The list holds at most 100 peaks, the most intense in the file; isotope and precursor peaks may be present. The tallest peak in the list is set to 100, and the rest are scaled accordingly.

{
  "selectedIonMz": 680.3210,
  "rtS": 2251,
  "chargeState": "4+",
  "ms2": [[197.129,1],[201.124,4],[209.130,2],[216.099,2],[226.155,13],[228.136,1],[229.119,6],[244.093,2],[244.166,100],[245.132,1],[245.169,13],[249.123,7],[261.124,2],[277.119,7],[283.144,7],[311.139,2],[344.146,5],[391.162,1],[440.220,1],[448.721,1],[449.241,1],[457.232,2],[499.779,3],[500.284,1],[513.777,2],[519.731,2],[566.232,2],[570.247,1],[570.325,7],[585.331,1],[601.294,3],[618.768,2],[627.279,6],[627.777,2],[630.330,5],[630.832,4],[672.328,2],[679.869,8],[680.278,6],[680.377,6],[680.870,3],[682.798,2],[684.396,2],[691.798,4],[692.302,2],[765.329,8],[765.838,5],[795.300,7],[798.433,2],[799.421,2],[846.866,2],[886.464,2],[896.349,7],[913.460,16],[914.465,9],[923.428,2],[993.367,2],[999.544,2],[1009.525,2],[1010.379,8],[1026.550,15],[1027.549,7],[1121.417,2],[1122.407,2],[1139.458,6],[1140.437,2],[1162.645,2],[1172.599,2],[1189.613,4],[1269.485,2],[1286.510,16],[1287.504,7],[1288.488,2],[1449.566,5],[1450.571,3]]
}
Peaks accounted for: 201.124 -> a2; 216.099 -> internal-NT; 226.155 -> y2-H2O; 228.136 -> internal-NL; 229.119 -> b2; 244.093 -> internal-EN; 244.166 -> y2; 245.169 -> y2 iso1; 249.123 -> internal-FE-CO; 277.119 -> internal-FE; 283.144 -> internal-YF-CO; 311.139 -> internal-YF; 344.146 -> b3; 391.162 -> internal-FEN; 448.721 -> b8-NH3^2; 457.232 -> b4; 513.777 -> b9^2; 519.731 -> y11^2; 570.247 -> y12^2; 585.331 -> b5; 601.294 -> y6; 618.768 -> y13-NH3^2; 627.279 -> y13^2; 627.777 -> y13^2 iso1; 672.328 -> y7; 682.798 -> y14-H2O^2; 684.396 -> b6; 691.798 -> y14^2; 692.302 -> y14^2 iso1; 765.329 -> y15^2; 799.421 -> b7; 846.866 -> y16^2; 913.460 -> b8; 914.465 -> b8 iso1; 923.428 -> y10; 1009.525 -> b9-NH3; 1026.550 -> b9; 1027.549 -> b9 iso1; 1172.599 -> b10-NH3; 1189.613 -> b10
Hits:
1. LDDLKVDNLYFENTDGGHANGADPK (confidence 99%)
Elemental formula: C117H176N32O43; Error: -0.7 ppm; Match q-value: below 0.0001; Source protein: Prolyl endopeptidase family (CCNA_03801, A0A0H3CCK4); Location: 709-733; Neutral mass: 2717.255 Da; Order not fixed by the main ion series: L1-D2, G16-H18, N20-D23, P24-K25

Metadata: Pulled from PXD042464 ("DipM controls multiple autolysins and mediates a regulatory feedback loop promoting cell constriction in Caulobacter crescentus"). The sample originates from Caulobacter vibrioides. Experimental condition: strain: NA1000 derivative; material: cells; extract: anti-FLAG co-immunoprecipitation after formaldehyde crosslinking. Peptides were produced with trypsin as the protease. Tandem mass spectra were obtained on Q Exactive Plus by means of HCD fragmentation.